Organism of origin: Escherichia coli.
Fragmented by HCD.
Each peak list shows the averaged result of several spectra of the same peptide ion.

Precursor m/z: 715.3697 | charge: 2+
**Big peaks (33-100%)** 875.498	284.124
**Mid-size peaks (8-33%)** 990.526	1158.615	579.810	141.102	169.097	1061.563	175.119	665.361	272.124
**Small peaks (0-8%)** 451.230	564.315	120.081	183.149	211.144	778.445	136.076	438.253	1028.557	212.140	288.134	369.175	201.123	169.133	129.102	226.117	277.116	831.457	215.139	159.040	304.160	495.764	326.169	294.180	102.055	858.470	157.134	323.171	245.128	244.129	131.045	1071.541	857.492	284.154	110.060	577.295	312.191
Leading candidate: [Carbamyl]-DLPADPLTLFER
Confidence: 0.99
Calculated mass: 1428.7249 Da | Share of listed intensity explained: 90% | Protein's organism: Escherichia coli | Order not shown by the fragments: none
Fragment ions:
mz,ion
875.498,y7+
284.124,int(PAD)
990.526,y8+
1158.615,y10+
579.810,y10++
141.102,int(PA-CO)
169.097,int(PA)
1061.563,y9+
175.119,y1+
665.361,y5+
272.124,b2+
451.230,y3+
564.315,y4+
120.081,immonium F
183.149,int(LP-CO)
211.144,int(LP)
778.445,y6+
438.253,y7++
369.175,b3+
277.116,int(FE)
215.139,int(LT)
159.040,b1+
304.160,y2+
495.764,y8++
326.169,int(DPL)
294.180,int(PLT-H2O)
102.055,immonium E
858.470,y7-NH3+
244.129,a2+
131.045,a1+
857.492,y7-H2O+
312.191,int(PLT)